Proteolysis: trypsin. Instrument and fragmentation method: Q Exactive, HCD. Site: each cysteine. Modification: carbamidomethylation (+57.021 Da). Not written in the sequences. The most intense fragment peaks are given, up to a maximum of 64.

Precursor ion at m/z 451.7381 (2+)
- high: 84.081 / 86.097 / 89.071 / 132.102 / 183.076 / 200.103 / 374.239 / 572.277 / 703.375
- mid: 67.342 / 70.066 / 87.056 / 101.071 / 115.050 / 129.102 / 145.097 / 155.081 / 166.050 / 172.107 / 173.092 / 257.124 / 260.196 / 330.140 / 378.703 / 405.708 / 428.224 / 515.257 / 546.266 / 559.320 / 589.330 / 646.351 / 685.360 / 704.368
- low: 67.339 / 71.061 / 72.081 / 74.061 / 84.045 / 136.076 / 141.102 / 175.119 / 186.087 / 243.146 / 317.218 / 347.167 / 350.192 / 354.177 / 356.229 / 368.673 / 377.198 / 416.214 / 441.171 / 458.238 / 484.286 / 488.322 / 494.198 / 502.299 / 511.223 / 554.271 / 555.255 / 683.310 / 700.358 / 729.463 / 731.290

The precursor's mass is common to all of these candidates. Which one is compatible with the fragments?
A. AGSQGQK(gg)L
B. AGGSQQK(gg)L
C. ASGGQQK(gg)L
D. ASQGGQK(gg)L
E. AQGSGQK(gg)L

Final answer: E, AQGSGQK(gg)L. How many b and y ions does each candidate match? 5 for A, 5 for B, 4 for C, 5 for D and 9 for E.

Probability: 99%
Interpreted peaks: 84.045 -> imm Q-NH3 | 86.097 -> imm L/I | 101.071 -> imm Q | 132.102 -> y1 | 172.107 -> a2 | 183.076 -> b2-NH3 | 186.087 -> internal QG | 200.103 -> b2 | 257.124 -> b3 | 330.140 -> internal QGSG | 356.229 -> y2-H2O | 374.239 -> y2 | 416.214 -> y7 2+ | 428.224 -> internal GQK(gg) | 484.286 -> y3-H2O | 502.299 -> y3 | 511.223 -> b6-H2O | 515.257 -> internal SGQK(gg) | 559.320 -> y4 | 646.351 -> y5 | 685.360 -> y6-H2O | 703.375 -> y6